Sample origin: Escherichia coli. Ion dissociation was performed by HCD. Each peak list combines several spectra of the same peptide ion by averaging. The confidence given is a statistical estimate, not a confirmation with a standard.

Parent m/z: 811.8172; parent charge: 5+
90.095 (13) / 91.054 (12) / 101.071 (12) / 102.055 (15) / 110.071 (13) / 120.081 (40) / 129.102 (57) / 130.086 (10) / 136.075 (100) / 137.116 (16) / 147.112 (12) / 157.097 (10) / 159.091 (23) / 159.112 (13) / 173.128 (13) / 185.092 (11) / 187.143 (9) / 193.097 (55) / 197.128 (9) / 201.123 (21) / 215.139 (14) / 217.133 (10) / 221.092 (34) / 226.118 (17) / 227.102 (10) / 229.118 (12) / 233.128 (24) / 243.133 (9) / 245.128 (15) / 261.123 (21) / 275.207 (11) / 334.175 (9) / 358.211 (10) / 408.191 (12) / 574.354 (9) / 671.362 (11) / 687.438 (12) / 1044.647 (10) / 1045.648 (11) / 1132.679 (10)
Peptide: AKN(deam)ALATIAQAQEESLGDNKPADDLLNLEGVDRDLAFK [40%] / AKNALATIAQAQEESLGDN(deam)KPADDLLNLEGVDRDLAFK [10%] / AKNALATIAQAQEESLGDNKPADDLLN(deam)LEGVDRDLAFK [5%]
The peaks do not settle the modification site.
Assignments (top candidate): y1-H2O at 129.102 | immonium F at 120.081 | immonium E at 102.055 | immonium Q at 101.071 | y1 at 147.112 | b7 at 671.362 | b4-NH3^2+ at 185.092 | y1-NH3 at 130.086